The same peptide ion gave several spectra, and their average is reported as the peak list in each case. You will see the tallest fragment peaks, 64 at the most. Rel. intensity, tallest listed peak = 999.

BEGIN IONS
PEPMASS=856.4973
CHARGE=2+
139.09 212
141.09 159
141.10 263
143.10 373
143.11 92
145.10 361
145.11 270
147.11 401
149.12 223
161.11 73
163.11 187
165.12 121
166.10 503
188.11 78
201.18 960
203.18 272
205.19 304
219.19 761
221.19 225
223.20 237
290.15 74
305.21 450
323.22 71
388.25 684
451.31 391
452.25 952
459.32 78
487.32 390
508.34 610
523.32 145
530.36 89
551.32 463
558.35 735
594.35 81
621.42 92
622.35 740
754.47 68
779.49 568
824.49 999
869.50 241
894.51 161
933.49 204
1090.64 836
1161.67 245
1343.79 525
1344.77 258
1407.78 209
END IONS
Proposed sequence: (itraq8)-M(ox)VAPVDGTIGK(itraq8)
ID confidence: 99%
Other contenders: none found
Formula: C61[13C]14H130N18[15N]2O22S; Calculated mass: 1710.9800 Da; Backbone bonds with an ion: 8 of 10; Protein match: PTS system glucose-specific EIIA component (crr, P69783); Stretches of unproven order: P4-V5, G7-T8
What each peak is:
intact tag 305.21
y1 451.31
b1 452.25
b2-CH4SO 487.32
y2 508.34
a2 523.32
b2 551.32
b3-CH4SO 558.35
a3 594.35
y3 621.42
b3 622.35
b5-CH4SO 754.47
y5 779.49
precursor-CH4SO++ 824.49
b6-CH4SO 869.50
y6 894.51
b6 933.49
y8 1090.64
y9 1161.67

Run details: Sample: Escherichia coli. Method used for fragmentation: HCD.